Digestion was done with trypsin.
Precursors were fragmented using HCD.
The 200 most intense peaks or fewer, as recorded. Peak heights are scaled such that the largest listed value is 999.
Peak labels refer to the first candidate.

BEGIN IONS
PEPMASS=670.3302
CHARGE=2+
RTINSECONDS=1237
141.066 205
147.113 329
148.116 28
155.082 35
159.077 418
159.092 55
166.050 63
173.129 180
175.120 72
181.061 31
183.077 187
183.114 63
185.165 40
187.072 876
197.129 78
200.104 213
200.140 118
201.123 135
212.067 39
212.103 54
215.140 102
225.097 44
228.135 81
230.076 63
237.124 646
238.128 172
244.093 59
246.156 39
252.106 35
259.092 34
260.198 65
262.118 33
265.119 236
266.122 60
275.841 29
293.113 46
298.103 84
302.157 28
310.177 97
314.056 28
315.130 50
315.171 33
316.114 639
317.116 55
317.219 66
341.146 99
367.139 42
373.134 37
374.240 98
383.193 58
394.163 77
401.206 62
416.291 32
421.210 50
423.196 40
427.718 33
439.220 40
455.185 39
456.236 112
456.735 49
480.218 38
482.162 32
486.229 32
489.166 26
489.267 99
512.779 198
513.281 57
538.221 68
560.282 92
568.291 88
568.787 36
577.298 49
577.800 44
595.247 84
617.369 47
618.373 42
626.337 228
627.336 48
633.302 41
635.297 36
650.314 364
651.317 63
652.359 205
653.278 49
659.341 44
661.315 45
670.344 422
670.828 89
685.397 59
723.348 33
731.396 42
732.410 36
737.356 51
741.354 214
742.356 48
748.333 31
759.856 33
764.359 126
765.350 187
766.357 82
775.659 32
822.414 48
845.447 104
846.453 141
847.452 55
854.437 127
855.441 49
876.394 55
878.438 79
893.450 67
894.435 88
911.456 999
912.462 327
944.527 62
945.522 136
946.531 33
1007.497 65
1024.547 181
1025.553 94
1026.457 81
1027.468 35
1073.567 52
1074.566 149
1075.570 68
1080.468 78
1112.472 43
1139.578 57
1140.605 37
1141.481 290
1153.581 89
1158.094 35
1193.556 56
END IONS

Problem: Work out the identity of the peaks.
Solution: y1 147.113, y1 isotope 148.116, a2 159.077, b2 187.072, internal NI-CO 200.140, internal NI 228.135, internal DN 230.076, internal EE 259.092, y2 260.198, b3-H2O 298.103, b3 316.114, b3 isotope 317.116, internal HDN 367.139, y3 374.240, internal GLDH 423.196, y7++ 427.718, y8++ 456.236, y8++ isotope 456.735, internal HDNI 480.218, internal DHDN 482.162, b5 486.229, y4 489.267, y9++ 512.779, y9++ isotope 513.281, y10-H2O++ 568.291, y10-H2O++ isotope 568.787, y10++ 577.298, y10++ isotope 577.800, y5 626.337, y5 isotope 627.336, y11-NH3++ 633.302, precursor-H2O++ 661.315, y6-H2O 723.348, y6 741.354, y6 isotope 742.356, y7 854.437, y7 isotope 855.441, y8-H2O 893.450, y8-NH3 894.435, y8 911.456, y8 isotope 912.462, y9 1024.547, y9 isotope 1025.553, b10 1080.468, y10 1153.581, b11 1193.556

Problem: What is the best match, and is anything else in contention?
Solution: {"GEEIGLDHDNIK": 0.99}
Apparently also in the isolation window: AQDDFNPNEYK, 2+, precursor 670.79. Ions: b2 200.104, y2 310.177, b3 315.130, y3 439.220, y5 650.314, y6 764.359, y8 1026.457, y9 1141.481